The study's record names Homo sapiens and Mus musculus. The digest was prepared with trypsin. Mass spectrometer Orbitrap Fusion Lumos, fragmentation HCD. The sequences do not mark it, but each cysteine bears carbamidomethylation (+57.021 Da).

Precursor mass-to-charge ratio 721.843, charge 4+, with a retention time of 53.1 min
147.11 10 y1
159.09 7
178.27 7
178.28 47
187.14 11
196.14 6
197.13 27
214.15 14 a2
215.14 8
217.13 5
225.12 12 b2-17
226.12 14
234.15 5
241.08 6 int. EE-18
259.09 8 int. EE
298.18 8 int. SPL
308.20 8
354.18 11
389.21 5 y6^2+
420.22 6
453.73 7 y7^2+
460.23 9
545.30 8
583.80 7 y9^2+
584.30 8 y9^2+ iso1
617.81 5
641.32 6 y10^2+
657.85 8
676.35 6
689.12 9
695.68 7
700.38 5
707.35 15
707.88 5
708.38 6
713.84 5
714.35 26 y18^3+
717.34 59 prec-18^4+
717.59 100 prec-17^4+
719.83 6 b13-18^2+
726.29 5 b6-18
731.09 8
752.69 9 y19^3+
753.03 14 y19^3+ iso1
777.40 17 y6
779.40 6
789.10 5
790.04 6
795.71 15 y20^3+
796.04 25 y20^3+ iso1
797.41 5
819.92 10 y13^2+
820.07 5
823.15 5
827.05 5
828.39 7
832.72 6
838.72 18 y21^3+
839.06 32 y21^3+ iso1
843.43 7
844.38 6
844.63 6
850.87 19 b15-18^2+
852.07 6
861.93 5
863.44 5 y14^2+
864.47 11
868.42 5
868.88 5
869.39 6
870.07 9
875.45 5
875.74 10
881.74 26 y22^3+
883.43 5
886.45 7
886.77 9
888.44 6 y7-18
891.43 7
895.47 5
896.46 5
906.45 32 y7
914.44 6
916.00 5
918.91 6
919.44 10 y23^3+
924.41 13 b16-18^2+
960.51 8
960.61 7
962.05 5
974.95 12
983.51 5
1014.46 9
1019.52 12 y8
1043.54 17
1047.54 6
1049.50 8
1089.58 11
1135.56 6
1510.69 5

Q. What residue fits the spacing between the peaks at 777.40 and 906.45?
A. The residue matching the gap of 129.05 is glutamate (E), residue mass 129.04.

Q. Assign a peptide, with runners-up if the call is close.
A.
1. QLEEEDGSRDSPLFDFIESCLRNK (confidence 0.99)

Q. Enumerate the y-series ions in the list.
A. y1, y6, y7, y8, y9, y10, y13, y14, y18, y19, y20, y21, y22 and y23.

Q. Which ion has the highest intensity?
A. m/z 717.59 is prec-17^4+: the whole peptide after loss of ammonia.

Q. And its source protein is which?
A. Coatomer subunit gamma-1 (COPG1, Q9Y678, Homo sapiens), residues 239 to 262 (not unique: other genes encoding it, 1).

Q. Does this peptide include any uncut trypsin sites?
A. 2 missed: after R9 and R22.